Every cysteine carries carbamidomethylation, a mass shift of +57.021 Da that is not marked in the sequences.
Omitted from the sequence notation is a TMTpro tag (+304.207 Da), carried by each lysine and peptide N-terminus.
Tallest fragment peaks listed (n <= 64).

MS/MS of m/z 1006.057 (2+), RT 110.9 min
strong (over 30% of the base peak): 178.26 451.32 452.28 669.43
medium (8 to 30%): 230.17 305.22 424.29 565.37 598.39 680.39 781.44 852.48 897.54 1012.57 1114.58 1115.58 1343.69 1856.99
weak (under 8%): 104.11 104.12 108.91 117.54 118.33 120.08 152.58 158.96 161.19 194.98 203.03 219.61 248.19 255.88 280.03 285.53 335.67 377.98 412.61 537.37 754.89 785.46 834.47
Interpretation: FLDTAFDLDAFK
Chance of being right: 0.99
Molecular formula: C83[13C]14H145N15[15N]4O26
Monoisotopic mass: 2010.0959 Da
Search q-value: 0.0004
From protein: 2-oxoglutarate dehydrogenase complex component E1 (Ogdh, Q60597)
Residues the ladder does not order: L8-D9
Fragment assignments: 451.32 is y1, 452.28 is b1, 669.43 is y3, 680.39 is b3, 305.22 is whole tag, 424.29 is a1, 565.37 is b2, 1115.58 is b7 iso1, 781.44 is b4, 897.54 is y5, 1114.58 is b7, 598.39 is y2, 852.48 is b5, 1012.57 is y6, 537.37 is a2, 834.47 is b5-H2O, 120.08 is immonium F

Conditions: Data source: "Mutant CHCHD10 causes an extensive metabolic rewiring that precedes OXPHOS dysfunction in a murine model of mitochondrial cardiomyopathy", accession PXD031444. Source species: Mus musculus. Heart tissue was minced, homogenized and lysed in 9 M urea, 50 mM Tris pH 8 with phosphatase and protease inhibitors. LC-MS/MS was run on an Orbitrap Fusion Lumos. Sample conditions: material: heart. Enzyme used for proteolysis: trypsin. MS instrument: Orbitrap Fusion Lumos | fragmentation: HCD.